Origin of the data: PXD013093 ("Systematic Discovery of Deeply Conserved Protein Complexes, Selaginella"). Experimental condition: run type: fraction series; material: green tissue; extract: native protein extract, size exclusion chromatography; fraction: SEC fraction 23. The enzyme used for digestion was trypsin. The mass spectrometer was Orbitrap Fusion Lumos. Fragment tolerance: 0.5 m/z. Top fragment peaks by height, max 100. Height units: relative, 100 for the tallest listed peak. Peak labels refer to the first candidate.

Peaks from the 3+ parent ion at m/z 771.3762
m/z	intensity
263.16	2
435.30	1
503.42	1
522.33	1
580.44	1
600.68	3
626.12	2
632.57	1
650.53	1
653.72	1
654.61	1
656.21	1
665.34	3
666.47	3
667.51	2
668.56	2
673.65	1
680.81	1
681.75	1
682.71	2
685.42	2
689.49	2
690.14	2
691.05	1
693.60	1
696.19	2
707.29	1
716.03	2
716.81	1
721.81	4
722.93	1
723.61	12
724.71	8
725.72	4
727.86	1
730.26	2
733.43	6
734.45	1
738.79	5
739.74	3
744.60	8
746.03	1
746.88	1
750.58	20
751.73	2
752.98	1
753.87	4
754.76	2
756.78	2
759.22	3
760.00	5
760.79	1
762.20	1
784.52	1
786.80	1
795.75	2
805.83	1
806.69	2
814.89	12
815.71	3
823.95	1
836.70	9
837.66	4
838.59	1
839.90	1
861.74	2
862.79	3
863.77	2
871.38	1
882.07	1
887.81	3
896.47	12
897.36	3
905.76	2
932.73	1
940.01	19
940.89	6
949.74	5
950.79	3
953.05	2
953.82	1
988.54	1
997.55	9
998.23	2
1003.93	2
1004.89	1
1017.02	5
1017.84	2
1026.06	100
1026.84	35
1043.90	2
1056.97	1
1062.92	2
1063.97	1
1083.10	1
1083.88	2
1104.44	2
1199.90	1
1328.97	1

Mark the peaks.
666.47: y5
723.61: y6
836.70: y7
949.74: y8
1062.92: y9
600.68: y10++
721.81: y12++
814.89: y14++
896.47: y15++
733.43: y19+++
685.42: b6
682.71: b12++
667.51: y5 13C
837.66: y7 13C
950.79: y8 13C
1063.97: y9 13C

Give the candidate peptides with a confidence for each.
DM(ox)GDSYVSIEHLLLGYLQDK, probability 0.99

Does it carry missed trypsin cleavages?
It has none.

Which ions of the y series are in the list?
y5, y6, y7, y8, y9, y10, y12, y14, y15 and y19.

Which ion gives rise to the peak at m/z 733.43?
mz=733.43; ion=y19+++; description=the last 19 residues (MGDSYVSIEHLLLGYLQDK), charge 3+

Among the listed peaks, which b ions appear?
b6 and b12.